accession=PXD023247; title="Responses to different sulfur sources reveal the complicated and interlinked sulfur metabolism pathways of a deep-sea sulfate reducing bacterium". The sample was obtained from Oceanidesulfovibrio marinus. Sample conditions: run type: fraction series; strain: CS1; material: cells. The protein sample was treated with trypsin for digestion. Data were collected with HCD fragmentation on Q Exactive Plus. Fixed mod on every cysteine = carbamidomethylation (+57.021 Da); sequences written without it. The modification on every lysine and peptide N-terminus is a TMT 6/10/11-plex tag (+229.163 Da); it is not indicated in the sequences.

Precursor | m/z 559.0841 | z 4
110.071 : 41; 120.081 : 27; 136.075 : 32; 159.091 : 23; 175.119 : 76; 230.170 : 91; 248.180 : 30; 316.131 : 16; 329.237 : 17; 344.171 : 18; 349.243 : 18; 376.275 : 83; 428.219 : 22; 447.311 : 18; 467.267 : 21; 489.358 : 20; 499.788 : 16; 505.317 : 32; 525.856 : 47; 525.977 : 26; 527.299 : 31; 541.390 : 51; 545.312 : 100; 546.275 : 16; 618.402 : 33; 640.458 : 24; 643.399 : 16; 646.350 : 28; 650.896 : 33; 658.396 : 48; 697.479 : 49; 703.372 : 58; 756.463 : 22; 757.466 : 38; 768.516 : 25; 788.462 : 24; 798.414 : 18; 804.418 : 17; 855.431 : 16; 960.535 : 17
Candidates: {"DLSIPSTKPAM(+15.99)LEK": "90%"}
Molecular formula: C91[13C]12H176N19[15N]3O29S; Theoretical neutral mass: 2232.3008 Da; Cleavages seen: 6 of 13; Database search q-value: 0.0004; From protein: DNA-directed RNA polymerase subunit beta' (rpoC, A0A6P1ZI03); Residues: 636-649; Neutral mass: 2232.307 Da; Residues whose order the peaks leave open: D1-S3, P5-K8, P9-M11
Fragment matches: {"y1": 376.28, "y2": 505.32, "y3": 618.40, "y6 2+": 467.27, "y10 2+": 788.46, "y10 3+": 525.98, "b3": 545.31, "b4": 658.40, "b8 2+": 650.90, "y10-CH4SO 2+": 756.46, "b3-H2O": 527.30, "int(PAM(+15.99))": 316.13, "int(PSTK)": 643.40, "tag ion": 230.17}